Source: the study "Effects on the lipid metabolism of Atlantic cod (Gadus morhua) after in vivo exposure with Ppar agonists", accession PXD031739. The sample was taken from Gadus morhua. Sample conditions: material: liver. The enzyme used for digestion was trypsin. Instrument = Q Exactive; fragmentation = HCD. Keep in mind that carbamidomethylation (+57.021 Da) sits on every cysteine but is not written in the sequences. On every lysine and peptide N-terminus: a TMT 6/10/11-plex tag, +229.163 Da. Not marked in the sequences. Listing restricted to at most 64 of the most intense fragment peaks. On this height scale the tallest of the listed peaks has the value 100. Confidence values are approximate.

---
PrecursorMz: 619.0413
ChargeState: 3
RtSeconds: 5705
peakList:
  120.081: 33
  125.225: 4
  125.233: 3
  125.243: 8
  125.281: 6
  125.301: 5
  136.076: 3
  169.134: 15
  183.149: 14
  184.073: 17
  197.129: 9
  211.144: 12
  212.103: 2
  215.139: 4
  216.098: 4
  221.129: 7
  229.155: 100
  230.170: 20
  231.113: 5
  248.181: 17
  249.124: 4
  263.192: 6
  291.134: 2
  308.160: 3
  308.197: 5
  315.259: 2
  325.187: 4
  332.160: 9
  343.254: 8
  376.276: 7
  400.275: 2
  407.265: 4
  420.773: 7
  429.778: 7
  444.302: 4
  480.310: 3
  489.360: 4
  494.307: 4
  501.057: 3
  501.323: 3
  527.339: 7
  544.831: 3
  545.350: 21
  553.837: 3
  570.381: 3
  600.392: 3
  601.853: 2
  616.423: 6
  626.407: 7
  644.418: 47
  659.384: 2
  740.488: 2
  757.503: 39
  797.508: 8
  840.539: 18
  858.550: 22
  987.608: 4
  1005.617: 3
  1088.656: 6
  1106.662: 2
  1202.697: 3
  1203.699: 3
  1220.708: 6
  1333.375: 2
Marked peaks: 120.08 immonium F; 169.13 internal PV-CO; 197.13 internal PV; 211.14 y(2)-H2O; 212.10 internal NP; 215.14 internal IT; 216.10 internal TN; 221.13 internal TF-CO; 229.16 y(2); 230.17 tag ion; 231.11 internal TF-H2O; 249.12 internal TF; 308.20 internal PLP; 315.26 a(1); 325.19 internal NPL; 343.25 b(1); 407.27 y(4)-H2O; 444.30 b(2); 527.34 b(3)-H2O; 545.35 b(3); 616.42 a(4); 626.41 b(4)-H2O; 644.42 b(4); 757.50 b(5); 840.54 b(6)-H2O; 858.55 b(6); 987.61 b(7)-H2O; 1005.62 b(7); 1088.66 b(8)-H2O; 1106.66 b(8); 1202.70 b(9)-H2O; 1203.70 b(9)-H2O 13C; 1220.71 b(9)
Top hit: ITTVITFTNPLPVPL 99%
Molecular formula: C86[13C]4H148N17[15N]O23 | Precursor error: -2.6 ppm | Backbone bonds with an ion: 10 of 14 | Order taken from the database: P10-V13, P14-L15